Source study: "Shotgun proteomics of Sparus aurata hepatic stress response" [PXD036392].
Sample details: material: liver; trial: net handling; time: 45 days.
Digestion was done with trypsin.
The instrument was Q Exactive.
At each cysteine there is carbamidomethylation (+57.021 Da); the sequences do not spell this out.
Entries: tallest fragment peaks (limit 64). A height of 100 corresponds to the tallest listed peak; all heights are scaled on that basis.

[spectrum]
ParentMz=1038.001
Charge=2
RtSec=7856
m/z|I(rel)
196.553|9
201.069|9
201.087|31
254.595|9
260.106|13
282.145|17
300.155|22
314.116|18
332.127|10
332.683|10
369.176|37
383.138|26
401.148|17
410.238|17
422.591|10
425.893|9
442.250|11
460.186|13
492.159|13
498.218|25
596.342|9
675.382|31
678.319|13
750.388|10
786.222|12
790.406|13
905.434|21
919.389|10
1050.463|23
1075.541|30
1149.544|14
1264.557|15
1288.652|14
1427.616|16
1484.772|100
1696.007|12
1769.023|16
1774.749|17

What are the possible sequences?
EAMCVPVNVAVDDGLTWAK, firm

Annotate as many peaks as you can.
201.087 [b2]; 260.106 [internal CV]; 314.116 [b3-H2O]; 332.127 [b3]; 410.238 [internal VPVN]; 492.159 [b4]; 675.382 [y6]; 790.406 [y7]; 905.434 [y8]; 1075.541 [y10]; 1288.652 [y12]; 1484.772 [y14]

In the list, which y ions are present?
y6, y7, y8, y10, y12 and y14.

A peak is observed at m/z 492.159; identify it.
m/z 492.159 is due to b4, that is, the first 4 residues (EAMC), charge 1+.

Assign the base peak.
The m/z 1484.772 peak is y14, meaning the last 14 residues (PVNVAVDDGLTWAK), charge 1+.